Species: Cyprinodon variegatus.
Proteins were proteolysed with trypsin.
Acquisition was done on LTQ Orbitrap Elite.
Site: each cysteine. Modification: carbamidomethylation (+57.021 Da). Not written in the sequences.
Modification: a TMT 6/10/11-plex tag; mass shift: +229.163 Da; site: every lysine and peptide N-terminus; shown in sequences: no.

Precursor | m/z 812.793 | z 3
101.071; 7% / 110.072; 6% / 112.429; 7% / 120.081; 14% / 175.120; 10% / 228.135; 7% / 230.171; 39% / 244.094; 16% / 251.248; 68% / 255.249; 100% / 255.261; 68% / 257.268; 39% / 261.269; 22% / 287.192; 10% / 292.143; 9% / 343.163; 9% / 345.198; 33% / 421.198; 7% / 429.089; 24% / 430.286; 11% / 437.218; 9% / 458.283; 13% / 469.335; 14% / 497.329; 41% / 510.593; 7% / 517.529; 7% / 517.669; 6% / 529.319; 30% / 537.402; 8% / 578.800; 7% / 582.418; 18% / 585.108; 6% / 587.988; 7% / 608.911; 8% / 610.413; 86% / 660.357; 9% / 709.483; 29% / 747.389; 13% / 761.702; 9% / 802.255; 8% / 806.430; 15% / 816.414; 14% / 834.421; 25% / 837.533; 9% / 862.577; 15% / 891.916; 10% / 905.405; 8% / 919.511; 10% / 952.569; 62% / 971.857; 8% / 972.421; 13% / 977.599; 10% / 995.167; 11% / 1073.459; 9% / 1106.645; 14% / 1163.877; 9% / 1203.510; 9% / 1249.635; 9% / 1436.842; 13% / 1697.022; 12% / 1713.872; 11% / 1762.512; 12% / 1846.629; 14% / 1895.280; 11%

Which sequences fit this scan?
1. DIAMSSLAQAIEDEKK: confident, 99%

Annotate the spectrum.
{"862.577": "y3", "977.599": "y4", "1106.645": "y5", "345.198": "b1", "458.283": "b2", "529.319": "b3", "660.357": "b4", "747.389": "b5", "834.421": "b6", "816.414": "b6-18", "430.286": "a2", "806.430": "a6", "101.071": "imm Q", "230.171": "whole tag"}

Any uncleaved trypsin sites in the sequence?
1; cleavage was missed after K15.

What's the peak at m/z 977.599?
The m/z 977.599 peak is y4, meaning the last 4 residues (DEKK), charge 1+.